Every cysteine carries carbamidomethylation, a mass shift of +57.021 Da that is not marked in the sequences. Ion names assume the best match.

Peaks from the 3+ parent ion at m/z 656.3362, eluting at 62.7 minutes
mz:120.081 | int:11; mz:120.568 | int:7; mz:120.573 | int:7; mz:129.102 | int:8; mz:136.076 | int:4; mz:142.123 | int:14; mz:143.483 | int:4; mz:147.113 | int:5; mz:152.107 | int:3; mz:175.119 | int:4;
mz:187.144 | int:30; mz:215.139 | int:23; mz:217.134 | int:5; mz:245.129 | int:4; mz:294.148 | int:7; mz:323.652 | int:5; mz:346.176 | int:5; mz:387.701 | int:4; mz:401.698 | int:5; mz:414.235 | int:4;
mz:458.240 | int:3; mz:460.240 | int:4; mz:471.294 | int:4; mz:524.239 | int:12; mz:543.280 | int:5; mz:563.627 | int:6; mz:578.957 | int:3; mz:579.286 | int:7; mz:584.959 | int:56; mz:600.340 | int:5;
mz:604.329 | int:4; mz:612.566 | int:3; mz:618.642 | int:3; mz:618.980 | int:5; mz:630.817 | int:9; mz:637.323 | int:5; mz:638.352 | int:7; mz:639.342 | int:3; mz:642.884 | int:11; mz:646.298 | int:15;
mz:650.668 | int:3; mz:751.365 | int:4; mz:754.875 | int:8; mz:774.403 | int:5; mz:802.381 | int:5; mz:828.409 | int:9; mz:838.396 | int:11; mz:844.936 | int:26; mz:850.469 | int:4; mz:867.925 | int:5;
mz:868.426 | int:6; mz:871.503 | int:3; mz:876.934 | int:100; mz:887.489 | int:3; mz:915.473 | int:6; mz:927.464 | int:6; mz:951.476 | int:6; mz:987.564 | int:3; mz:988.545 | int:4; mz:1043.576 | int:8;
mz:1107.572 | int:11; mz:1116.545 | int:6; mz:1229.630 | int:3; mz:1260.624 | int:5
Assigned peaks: 147.113: y1 +K; 294.148: y2 +M(+15.99); 524.239: y4 +TE; 637.323: y5 +I; 751.365: y6 +N; 838.396: y7 +S; 951.476: y8 +I; 1107.572: y10 +GV; 1260.624: y11 +H(+15.99); 630.817: y11++; 754.875: y13++ +TF; 828.409: y14++ +F; 876.934: y15++ +P; 584.959: y15+++; 927.464: y16++ +T; 618.642: y16+++; 215.139: b2 +IT; 129.102: y1-H2O; 460.240: y4-CH4SO; 774.403: y7-CH4SO; 887.489: y8-CH4SO; 1043.576: y10-CH4SO; 844.936: y15-CH4SO++; 867.925: y15-H2O++; 868.426: y15-NH3++; 187.144: a2; 217.134: internal PF-CO; 245.129: internal PF; 346.176: internal TPF; 414.235: internal VISN; 646.298: internal PFTFH(+15.99); 120.081: immonium F; 618.980: y16+++ isotope
Assignment: ITPFTFH(+15.99)GVISNITEM(+15.99)K
Confidence: 90%
PTMs: oxidation on H7 and oxidation on M16 | Elemental formula: C89H139N21O27S | Theoretical neutral mass: 1965.9870 Da | Precursor mass error: -0.1 ppm | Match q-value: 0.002 | Protein: Zinc finger protein sdc-3 (sdc-3, P34706) | Location: 1910-1926 | Protein's organism: Caenorhabditis elegans | Measured neutral mass: 1965.987 Da | Stretches of unproven order: T5-F6, G8-V9, T14-E15

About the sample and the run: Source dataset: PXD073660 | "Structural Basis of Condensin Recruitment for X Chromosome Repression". Sampled organism(s): Caenorhabditis elegans. Conditions of this sample: treatment: BS3 cross-linking; dose: 0.5 mM BS3; extract: in-gel trypsin digest of cross-linked bands. The proteins were cleaved with trypsin. The mass spectrometer used for acquisition was Orbitrap Ascend.